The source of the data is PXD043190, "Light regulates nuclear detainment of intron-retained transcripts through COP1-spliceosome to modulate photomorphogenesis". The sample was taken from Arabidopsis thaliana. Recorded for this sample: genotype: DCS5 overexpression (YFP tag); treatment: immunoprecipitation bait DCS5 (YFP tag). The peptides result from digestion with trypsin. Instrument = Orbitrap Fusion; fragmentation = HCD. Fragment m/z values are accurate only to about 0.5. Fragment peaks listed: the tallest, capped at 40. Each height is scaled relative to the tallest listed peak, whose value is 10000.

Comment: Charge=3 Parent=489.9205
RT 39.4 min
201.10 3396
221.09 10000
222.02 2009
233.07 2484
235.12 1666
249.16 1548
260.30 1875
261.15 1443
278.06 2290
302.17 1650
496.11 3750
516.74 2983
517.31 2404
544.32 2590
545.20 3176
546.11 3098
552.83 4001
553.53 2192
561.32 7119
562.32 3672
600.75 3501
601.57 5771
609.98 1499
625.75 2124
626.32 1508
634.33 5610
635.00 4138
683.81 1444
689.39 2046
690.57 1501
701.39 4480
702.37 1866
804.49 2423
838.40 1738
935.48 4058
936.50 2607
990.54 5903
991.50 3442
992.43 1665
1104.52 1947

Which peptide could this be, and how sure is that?
TVYNGEDKPGFLK
Posterior probability: 0.99
Could also be: -

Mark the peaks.
- 260.30: y2
- 561.32: y5
- 689.39: y6
- 804.49: y7
- 990.54: y9
- 496.11: y9++
- 1104.52: y10
- 552.83: y10++
- 634.33: y11++
- 683.81: y12++
- 201.10: b2
- 517.31: b5-H2O
- 991.50: y9 M+1

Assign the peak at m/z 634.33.
The ion at m/z 634.33 is y11++, corresponding to the last 11 residues (YNGEDKPGFLK), charge 2+.

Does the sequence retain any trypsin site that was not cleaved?
Missed cleavages: none.

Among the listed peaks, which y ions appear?
y2, y5, y6, y7, y9, y10, y11 and y12.

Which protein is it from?
Rhodanese-like domain-containing protein 4, chloroplastic (STR4, Q9M158), residues 177 to 189; number of other genes with the same peptide: 4.